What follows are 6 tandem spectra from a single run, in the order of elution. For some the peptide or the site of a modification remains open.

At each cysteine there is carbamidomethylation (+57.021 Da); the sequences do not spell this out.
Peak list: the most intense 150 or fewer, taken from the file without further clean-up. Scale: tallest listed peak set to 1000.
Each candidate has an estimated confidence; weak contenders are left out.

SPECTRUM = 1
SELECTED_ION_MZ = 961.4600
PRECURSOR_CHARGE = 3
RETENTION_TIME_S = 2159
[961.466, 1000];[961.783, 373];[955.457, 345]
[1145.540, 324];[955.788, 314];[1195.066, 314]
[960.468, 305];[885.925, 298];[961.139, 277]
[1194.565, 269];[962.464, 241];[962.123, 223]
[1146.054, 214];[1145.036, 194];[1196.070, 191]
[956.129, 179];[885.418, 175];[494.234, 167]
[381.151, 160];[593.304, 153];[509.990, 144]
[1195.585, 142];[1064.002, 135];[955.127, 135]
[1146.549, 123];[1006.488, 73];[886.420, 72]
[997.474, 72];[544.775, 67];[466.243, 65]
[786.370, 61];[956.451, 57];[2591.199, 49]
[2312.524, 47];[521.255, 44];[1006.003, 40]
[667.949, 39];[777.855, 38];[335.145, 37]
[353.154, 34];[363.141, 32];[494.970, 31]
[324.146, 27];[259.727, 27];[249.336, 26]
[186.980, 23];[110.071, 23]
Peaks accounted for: 544.78: y9++, 786.37: y14++, 885.42: y16++, 1006.49: y18++, 1064.00: y19++, 1145.54: y20++, 381.15: b4, 494.23: b5, 593.30: b6, 777.86: y14-NH3++, 997.47: y18-H2O++, 363.14: b4-H2O, 353.15: a4, 466.24: a5, 955.46: prec-H2O+++, 110.07: H immonium, 885.93: y16++ M+1, 886.42: y16++ M+2, 955.79: prec-H2O+++ M+1, 956.13: prec-H2O+++ M+2
Possible peptides:
- EGGHIVYDQ(+0.98)LPTPSSPDESENQARVR (tentative)
- EGGHIVYDQLPTPSSPDESENQARVR at M+1 (tentative)

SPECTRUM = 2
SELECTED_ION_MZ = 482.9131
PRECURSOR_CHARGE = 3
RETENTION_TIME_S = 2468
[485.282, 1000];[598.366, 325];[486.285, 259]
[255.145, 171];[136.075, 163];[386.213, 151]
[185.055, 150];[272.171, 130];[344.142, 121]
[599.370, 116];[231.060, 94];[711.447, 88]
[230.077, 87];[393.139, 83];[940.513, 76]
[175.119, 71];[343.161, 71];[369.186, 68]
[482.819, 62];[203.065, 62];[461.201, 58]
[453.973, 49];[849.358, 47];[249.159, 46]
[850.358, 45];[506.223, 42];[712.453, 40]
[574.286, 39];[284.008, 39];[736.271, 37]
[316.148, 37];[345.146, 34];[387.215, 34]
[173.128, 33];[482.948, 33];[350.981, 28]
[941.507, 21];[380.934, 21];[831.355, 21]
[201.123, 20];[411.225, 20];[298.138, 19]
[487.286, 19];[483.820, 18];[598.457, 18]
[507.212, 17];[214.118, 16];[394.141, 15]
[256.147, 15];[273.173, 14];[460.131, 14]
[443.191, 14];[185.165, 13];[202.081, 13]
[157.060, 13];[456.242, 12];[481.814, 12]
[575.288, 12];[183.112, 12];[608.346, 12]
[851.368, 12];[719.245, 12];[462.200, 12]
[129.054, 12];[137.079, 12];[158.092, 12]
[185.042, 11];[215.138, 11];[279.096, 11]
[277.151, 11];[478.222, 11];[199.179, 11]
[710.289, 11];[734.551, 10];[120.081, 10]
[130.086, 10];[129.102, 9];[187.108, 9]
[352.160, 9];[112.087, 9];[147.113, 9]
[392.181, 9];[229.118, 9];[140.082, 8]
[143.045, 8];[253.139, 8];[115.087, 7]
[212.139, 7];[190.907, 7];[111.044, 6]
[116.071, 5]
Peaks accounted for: 175.12: y1, 272.17: y2, 386.21: y3, 485.28: y4, 598.37: y5, 711.45: y6, 940.51: y8, 231.06: b2, 344.14: b3, 507.21: b4, 736.27: b6, 849.36: b7, 158.09: y1-NH3, 255.15: y2-NH3, 369.19: y3-NH3, 719.25: b6-NH3, 831.36: b7-H2O, 203.07: a2, 316.15: a3, 201.12: int DL-CO, 202.08: int NN(+0.98)-CO, 214.12: int VN, 229.12: int DL, 230.08: int NN(+0.98), 249.16: int LY-CO, 277.15: int LY, 343.16: int NN(+0.98)L, 392.18: int DLY, 393.14: int YNN(+0.98), 456.24: int NN(+0.98)LI, 506.22: int DLYN, 112.09: R-NH3 immonium, 136.08: Y immonium, 137.08: Y immonium M+1, 256.15: y2-NH3 M+1, 273.17: y2 M+1, 345.15: b3 M+1, 387.22: y3 M+1, 394.14: int YNN(+0.98) M+1, 486.29: y4 M+1, 487.29: y4 M+2, 599.37: y5 M+1, 712.45: y6 M+1, 850.36: b7 M+1, 851.37: b7 M+2
Possible peptides:
- DDLYNN(+0.98)LIVNPR (tentative)
- DDLYN(+0.98)NLIVNPR (tentative)

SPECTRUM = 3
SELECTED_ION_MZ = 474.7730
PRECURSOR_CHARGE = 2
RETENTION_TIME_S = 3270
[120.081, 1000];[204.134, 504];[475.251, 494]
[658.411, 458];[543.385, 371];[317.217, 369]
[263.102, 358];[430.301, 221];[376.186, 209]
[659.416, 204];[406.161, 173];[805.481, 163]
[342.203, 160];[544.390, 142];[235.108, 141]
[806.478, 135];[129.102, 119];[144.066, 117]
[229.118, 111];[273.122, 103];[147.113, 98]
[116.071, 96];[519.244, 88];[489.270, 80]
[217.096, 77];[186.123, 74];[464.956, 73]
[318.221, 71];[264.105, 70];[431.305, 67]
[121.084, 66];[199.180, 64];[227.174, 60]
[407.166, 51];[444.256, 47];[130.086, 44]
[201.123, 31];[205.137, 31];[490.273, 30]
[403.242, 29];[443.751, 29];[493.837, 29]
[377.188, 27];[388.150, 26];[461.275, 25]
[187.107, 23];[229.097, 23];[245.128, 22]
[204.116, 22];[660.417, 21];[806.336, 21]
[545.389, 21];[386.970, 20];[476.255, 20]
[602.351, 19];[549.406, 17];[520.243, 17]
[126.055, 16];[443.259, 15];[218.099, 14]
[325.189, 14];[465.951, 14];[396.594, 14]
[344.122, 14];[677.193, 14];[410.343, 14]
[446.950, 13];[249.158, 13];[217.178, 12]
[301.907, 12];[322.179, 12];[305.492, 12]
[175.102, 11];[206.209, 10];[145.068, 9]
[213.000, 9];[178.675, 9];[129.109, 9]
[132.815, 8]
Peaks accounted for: 147.11: y1, 204.13: y2, 317.22: y3, 430.30: y4, 543.39: y5, 658.41: y6, 805.48: y7, 403.24: y7++, 144.07: b1, 406.16: b3, 519.24: b4, 129.10: y1-H2O, 130.09: y1-NH3, 186.12: y2-H2O, 187.11: y2-NH3, 273.12: b2-H2O, 388.15: b3-H2O, 116.07: a1, 199.18: int LL-CO, 201.12: int DL-CO, 227.17: int LL, 229.12: int DL, 235.11: int FD-CO, 263.10: int FD, 342.20: int DLL, 376.19: int FDL, 489.27: int FDLL, 120.08: F immonium, 121.08: F immonium M+1, 145.07: b1 M+1, 205.14: y2 M+1, 264.11: int FD M+1, 318.22: y3 M+1, 377.19: int FDL M+1, 407.17: b3 M+1, 431.31: y4 M+1, 490.27: int FDLL M+1, 520.24: b4 M+1, 544.39: y5 M+1, 545.39: y5 M+2, 659.42: y6 M+1, 660.42: y6 M+2, 806.48: y7 M+1
Possible peptides:
- (+42.01)-TFDLLIGK (firm)

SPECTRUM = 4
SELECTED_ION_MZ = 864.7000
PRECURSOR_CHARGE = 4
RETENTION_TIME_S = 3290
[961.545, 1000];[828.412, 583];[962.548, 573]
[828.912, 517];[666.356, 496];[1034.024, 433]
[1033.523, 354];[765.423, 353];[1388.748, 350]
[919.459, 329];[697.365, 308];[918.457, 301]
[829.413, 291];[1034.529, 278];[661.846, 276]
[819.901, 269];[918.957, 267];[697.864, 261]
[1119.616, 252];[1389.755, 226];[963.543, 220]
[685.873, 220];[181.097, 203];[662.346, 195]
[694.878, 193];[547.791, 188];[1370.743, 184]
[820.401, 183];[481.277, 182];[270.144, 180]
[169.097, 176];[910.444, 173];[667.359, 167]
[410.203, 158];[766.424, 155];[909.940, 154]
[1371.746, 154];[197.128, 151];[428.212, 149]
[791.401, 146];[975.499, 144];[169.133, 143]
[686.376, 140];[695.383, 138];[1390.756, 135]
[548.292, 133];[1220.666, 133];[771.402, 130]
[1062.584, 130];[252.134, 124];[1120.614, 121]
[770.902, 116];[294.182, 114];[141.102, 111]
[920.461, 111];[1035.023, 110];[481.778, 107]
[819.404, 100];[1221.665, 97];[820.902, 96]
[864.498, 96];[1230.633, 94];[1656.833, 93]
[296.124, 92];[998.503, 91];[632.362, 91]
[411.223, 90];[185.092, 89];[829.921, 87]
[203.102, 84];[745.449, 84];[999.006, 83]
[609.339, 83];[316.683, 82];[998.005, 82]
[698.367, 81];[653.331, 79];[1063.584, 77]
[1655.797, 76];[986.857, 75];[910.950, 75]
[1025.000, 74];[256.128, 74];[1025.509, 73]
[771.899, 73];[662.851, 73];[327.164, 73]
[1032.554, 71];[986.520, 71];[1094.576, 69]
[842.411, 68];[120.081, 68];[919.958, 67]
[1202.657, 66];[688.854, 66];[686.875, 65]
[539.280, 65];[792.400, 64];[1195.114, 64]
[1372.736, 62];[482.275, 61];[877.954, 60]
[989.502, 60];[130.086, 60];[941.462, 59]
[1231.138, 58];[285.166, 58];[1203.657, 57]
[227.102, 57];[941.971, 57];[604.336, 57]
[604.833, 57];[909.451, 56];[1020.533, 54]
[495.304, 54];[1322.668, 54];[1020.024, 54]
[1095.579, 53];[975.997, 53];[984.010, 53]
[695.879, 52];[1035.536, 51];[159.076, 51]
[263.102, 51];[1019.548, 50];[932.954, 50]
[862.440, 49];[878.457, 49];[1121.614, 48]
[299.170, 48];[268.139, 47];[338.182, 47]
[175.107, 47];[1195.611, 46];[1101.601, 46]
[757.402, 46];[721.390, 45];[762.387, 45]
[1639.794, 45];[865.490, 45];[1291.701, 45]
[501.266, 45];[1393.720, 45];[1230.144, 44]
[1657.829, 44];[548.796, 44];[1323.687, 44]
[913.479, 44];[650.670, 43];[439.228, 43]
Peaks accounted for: 338.18: y2, 439.23: y3, 609.34: y5, 666.36: y6, 765.42: y7, 961.55: y9, 481.28: y9++, 1062.58: y10, 1119.62: y11, 1220.67: y12, 1291.70: y13, 1388.75: y14, 694.88: y14++, 862.44: y17++, 984.01: b17++, 1094.58: b31+++, 1101.60: y11-H2O, 1202.66: y12-H2O, 1370.74: y14-H2O, 685.87: y14-H2O++, 975.50: b17-NH3++, 252.13: int TPA-H2O, 256.13: int GTP, 270.14: int TPA, 327.16: int PATG, 428.21: int PATGT, 695.38: int PIHLSF, 120.08: F immonium, 481.78: y9++ M+1, 482.28: y9++ M+2, 667.36: y6 M+1, 686.38: y14-H2O++ M+1, 686.88: y14-H2O++ M+2, 766.42: y7 M+1, 962.55: y9 M+1, 963.54: y9 M+2, 976.00: b17-NH3++ M+1, 1063.58: y10 M+1, 1120.61: y11 M+1, 1121.61: y11 M+2, 1203.66: y12-H2O M+1, 1221.67: y12 M+1, 1371.75: y14-H2O M+1, 1389.76: y14 M+1, 1390.76: y14 M+2
Possible peptides:
- (+42.01)-KRPIHLSFDVDGLDPSFTPATGTPVVGGLTYR (good)

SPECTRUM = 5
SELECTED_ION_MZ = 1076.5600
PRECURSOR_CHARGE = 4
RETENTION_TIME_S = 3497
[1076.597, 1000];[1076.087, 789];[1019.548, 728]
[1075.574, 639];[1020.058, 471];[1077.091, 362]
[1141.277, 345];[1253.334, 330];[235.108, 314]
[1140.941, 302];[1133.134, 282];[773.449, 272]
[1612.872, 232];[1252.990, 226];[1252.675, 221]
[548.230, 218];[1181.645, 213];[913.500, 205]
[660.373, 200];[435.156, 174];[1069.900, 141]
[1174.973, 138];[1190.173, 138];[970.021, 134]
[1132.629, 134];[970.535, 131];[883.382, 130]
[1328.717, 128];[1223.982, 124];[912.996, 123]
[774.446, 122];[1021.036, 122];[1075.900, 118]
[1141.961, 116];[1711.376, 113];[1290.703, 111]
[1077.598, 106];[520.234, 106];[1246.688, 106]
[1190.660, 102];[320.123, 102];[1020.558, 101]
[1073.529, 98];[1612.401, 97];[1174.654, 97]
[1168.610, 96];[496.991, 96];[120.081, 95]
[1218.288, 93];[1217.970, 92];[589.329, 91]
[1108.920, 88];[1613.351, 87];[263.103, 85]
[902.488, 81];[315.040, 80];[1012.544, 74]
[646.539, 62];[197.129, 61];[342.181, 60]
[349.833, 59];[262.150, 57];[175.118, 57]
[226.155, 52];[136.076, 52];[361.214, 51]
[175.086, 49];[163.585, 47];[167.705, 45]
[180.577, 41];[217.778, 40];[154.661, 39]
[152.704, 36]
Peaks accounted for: 175.12: y1, 262.15: y2, 361.21: y3, 589.33: y5, 660.37: y6, 773.45: y7, 902.49: y8, 1328.72: y12, 913.00: y17++, 970.02: y18++, 1019.55: y19++, 1132.63: y21++, 1246.69: y23++, 263.10: b2, 320.12: b3, 435.16: b4, 548.23: b5, 883.38: b8, 1012.54: y9-H2O, 235.11: a2, 520.23: a5, 197.13: int PV, 226.16: int PK, 120.08: F immonium, 136.08: Y immonium, 774.45: y7 M+1, 913.50: y17++ M+1, 1020.06: y19++ M+1, 1020.56: y19++ M+2, 1133.13: y21++ M+1
Possible peptides:
- DFGDLSFTPVPKDDLYNNLIVNPRSVGLANQELAEVVSR at M+1 (good)

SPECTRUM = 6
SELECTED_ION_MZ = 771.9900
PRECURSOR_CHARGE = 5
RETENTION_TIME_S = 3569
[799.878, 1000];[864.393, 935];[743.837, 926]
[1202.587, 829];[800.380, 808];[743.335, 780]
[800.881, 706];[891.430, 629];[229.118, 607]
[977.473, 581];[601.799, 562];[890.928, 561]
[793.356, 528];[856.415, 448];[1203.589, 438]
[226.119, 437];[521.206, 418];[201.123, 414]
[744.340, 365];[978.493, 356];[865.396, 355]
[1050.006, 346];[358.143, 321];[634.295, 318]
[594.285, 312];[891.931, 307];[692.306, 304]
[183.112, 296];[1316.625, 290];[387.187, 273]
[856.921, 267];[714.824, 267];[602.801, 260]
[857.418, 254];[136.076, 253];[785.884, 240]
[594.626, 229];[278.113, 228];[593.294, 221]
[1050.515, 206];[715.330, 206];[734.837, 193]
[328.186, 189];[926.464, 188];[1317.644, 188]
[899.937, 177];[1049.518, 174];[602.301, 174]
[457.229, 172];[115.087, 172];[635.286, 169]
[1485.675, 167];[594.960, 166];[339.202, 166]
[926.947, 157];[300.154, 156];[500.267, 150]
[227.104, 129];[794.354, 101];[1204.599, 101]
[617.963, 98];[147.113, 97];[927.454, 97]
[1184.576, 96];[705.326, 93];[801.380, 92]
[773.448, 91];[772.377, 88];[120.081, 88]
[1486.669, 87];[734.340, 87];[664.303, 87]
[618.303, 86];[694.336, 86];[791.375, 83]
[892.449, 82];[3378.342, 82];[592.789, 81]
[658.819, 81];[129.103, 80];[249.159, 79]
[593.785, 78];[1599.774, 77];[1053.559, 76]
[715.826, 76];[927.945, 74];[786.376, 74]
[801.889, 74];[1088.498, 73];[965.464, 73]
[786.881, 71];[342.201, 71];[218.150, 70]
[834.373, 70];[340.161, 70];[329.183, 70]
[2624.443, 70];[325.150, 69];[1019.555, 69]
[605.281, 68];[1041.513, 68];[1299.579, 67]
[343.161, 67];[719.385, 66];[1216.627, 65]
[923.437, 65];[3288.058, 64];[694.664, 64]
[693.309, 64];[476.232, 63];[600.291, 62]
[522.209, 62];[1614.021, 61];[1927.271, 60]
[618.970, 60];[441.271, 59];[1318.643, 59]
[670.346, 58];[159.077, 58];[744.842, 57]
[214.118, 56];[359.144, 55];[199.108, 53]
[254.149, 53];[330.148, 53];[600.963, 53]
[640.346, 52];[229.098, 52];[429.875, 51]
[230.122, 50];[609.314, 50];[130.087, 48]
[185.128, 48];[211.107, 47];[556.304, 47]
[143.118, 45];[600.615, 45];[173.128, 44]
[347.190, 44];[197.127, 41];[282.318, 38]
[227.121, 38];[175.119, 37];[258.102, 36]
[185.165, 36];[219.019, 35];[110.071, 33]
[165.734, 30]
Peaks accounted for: 147.11: y1, 218.15: y2, 347.19: y3, 476.23: y4, 605.28: y5, 692.31: y6, 793.36: y7, 864.39: y8, 977.47: y9, 1202.59: y11, 601.80: y11++, 1316.63: y12, 658.82: y12++, 129.10: y1-H2O, 130.09: y1-NH3, 201.12: y2-NH3, 329.18: y3-H2O, 1088.50: y10-NH3, 1184.58: y11-H2O, 592.79: y11-H2O++, 300.15: int ALD, 325.15: int EVN-H2O, 328.19: int DLV, 339.20: int PQL, 340.16: int NPQ, 342.20: int LDL, 343.16: int EVN, 387.19: int SALD, 441.27: int LDLV, 457.23: int DLVE, 110.07: H immonium, 136.08: Y immonium, 602.30: y11++ M+1, 693.31: y6 M+1, 794.35: y7 M+1, 865.40: y8 M+1, 1203.59: y11 M+1, 1204.60: y11 M+2
Possible peptides:
- (+42.01)-EGMYIAEEIHNTGLLSALDLVEVNPQLATSEEEAK (good)

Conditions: The sample was taken from Homo sapiens. Digestion: trypsin. Fragmentation method: HCD.